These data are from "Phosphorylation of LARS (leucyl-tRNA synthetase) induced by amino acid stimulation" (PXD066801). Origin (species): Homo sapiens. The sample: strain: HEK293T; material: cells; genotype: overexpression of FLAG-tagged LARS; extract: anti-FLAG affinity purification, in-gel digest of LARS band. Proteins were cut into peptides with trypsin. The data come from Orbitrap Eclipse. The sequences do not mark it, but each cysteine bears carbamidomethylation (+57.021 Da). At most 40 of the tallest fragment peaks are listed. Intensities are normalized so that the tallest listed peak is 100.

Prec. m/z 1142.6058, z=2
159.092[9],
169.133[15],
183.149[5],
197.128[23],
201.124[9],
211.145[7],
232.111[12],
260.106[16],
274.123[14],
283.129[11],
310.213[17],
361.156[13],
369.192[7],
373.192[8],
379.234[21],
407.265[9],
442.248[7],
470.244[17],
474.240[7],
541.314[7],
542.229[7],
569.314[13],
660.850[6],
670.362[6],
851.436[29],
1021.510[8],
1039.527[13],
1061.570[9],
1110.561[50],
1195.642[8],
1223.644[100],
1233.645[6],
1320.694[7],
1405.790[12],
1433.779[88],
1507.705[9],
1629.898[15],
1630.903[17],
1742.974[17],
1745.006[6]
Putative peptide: VTWLAETTHALPIPVICVTY 90%
Calculated mass: 2283.1973 Da
Precursor mass error: -0.1 ppm
Matched intensity: 92%
Bond coverage: 9 of 19
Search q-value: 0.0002
From protein: Bifunctional glutamate/proline--tRNA ligase (EPRS1, P07814)
Position in protein: 607-626
Neutral mass: 2283.197 Da
Cleavage: one end was not made by the enzyme
Order not shown by the fragments: V1-T2, W3-H9, P14-V15, C17-V18, T19-Y20
Annotated peaks:
159.09,imm W
169.13,int(PV-CO)
183.15,int(LP-CO)
197.13,int(PV)
201.12,b2
211.15,int(LP)
232.11,int(CV-CO)
260.11,int(CV)
274.12,int(IC)
283.13,y2
310.21,int(IPV)
361.16,int(CVT)
369.19,b3-H2O
373.19,int(VIC)
407.27,int(PIPV)
470.24,int(PVIC)
474.24,int(ICVT)
542.23,y4
569.31,int(PVICV)
660.85,b12++
670.36,int(PVICVT)
851.44,y7
1021.51,b9-H2O
1039.53,b9
1061.57,y9
1110.56,b10
1195.64,a11
1223.64,b11
1320.69,b12
1405.79,a13
1433.78,b13
1629.90,b15
1630.90,b15 iso1
1742.97,b16